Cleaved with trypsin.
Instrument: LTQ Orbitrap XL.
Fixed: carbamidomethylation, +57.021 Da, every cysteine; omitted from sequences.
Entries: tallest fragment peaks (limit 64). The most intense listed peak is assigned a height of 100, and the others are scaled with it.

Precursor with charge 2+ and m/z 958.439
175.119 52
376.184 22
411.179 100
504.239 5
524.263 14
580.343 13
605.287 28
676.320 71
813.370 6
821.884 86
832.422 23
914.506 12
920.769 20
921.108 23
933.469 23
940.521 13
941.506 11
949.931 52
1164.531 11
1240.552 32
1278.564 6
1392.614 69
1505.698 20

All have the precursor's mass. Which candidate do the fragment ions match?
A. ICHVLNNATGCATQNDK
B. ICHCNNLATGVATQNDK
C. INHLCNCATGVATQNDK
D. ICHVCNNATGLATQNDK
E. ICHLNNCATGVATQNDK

E

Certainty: very strong
Assigned peaks: {"376.184": "y3", "411.179": "b3", "504.239": "y4", "524.263": "b4", "605.287": "y5", "676.320": "y6", "813.370": "y15-NH3++", "821.884": "y15++", "832.422": "y8", "933.469": "y9", "949.931": "precursor-NH3++", "1164.531": "y11", "1240.552": "b11", "1278.564": "y12", "1392.614": "y13", "1505.698": "y14"}